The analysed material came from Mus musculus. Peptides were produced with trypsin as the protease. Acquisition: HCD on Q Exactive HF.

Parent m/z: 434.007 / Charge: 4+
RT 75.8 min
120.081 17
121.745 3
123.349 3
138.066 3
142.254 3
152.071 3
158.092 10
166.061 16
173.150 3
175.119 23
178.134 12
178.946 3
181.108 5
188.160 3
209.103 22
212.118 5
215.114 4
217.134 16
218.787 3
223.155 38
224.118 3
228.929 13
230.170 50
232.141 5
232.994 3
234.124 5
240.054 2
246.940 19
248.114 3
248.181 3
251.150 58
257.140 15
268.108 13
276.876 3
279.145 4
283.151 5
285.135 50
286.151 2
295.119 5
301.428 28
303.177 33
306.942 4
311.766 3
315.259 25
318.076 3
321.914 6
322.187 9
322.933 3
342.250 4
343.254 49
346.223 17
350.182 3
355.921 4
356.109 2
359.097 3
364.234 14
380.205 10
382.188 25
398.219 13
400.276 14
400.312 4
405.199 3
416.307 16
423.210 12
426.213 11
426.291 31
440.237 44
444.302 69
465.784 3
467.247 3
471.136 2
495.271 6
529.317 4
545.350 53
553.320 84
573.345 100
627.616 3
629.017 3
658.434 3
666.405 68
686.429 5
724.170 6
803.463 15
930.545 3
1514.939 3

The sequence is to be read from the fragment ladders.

The precursor ion (m/z 434.007, charge 4+) has a neutral mass of 1731.999 Da.

With water plus a proton (19.018) as the starting point, the y ladder from the C-terminus reads:
y1 175.119: +156.101 = R
y2 232.141: +57.022 = G
y3 303.177: +71.036 = A
y4 440.237: +137.060 = H
y5 553.320: +113.083 = L/I
y6 666.405: +113.085 = L/I
y7 803.463: +137.058 = H
Beyond the last y ion, up to the whole peptide (MH+): 929.54 = a gap that this step does not resolve

b ladder, starting at 1.007 for a proton, read from the N-terminus:
b1 343.254: +342.247 = L/I with the terminal +229.16
b2 444.302: +101.048 = T
b3 573.345: +129.043 = E
b4 686.429: +113.084 = L/I
b6 930.545: +244.116 = a mass that would fit F + P, or L/I + M

Putting the steps together: [+229.1629]-LTEL<gap 244.116>HLLHAGR. This is not a full sequence. Any L could be I.

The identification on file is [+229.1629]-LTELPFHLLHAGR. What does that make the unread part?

PF weighs 244.121, for the gap of 244.116.
Calculated mass 1731.999 Da; observed 1731.999 Da.

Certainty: 99%
Fragment ions: {"Imm-F": 120.081, "y1-17": 158.092, "y1": 175.119, "int HA-28": 181.108, "int HA": 209.103, "y2-17": 215.114, "int HL-28": 223.155, "cleaved tag": 230.170, "y2": 232.141, "int HL": 251.150, "int FH-28": 257.140, "int FH": 285.135, "y3-17": 286.151, "y3": 303.177, "a1": 315.259, "int LHA": 322.187, "b1": 343.254, "int HLL": 364.234, "int PFH": 382.188, "int FHL": 398.219, "a2": 416.307, "y4-17": 423.210, "b2-18": 426.291, "y4": 440.237, "b2": 444.302, "int LPFH": 495.271, "a3": 545.350, "y5": 553.320, "b3": 573.345, "a4": 658.434, "y6": 666.405, "b4": 686.429, "y7": 803.463, "b6": 930.545}